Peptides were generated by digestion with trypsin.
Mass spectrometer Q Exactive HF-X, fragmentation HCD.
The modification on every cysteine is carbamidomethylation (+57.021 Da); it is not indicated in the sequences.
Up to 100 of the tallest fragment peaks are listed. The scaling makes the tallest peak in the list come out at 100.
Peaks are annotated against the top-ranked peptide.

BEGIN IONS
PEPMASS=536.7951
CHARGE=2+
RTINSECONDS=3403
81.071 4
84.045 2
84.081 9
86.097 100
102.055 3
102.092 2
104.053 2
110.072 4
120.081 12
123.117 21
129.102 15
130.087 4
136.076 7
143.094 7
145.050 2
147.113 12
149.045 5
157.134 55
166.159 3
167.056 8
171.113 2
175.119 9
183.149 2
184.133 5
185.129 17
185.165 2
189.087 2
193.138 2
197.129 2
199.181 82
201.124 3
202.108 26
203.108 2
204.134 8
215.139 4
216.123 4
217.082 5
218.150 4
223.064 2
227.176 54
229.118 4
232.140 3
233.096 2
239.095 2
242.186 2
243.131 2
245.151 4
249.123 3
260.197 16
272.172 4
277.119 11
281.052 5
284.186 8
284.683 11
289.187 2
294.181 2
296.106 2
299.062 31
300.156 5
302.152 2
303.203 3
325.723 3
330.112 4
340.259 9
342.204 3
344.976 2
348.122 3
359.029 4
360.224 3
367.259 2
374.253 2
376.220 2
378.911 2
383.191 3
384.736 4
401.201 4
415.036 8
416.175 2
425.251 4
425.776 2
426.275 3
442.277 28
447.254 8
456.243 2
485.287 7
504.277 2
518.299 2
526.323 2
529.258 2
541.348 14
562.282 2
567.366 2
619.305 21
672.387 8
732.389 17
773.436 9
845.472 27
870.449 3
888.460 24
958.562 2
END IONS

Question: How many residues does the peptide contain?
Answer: A total of 10 residues.

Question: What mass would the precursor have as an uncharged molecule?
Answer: Neutral mass = 2 × (m/z − 1.00728) = 1071.576 Da.

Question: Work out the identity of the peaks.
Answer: 86.097 Imm-L/I; 104.053 Imm-M; 157.134 a2; 175.119 y1; 185.129 b2; 232.140 y2; 300.156 b3; 330.112 DTM-H2O internal; 348.122 DTM internal; 383.191 b4-H2O; 401.201 b4; 425.251 y4-NH3; 442.277 y4; 541.348 y5; 672.387 y6; 773.436 y7; 870.449 y8-H2O; 888.460 y8

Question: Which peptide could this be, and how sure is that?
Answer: AIDTMVPIGR (0.99)

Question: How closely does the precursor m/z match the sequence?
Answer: Calculated m/z 536.7946 implies an error of +0.9 ppm.

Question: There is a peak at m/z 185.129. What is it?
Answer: m/z 185.129 is assigned as b2, that is, the first 2 residues (AI), charge 1+.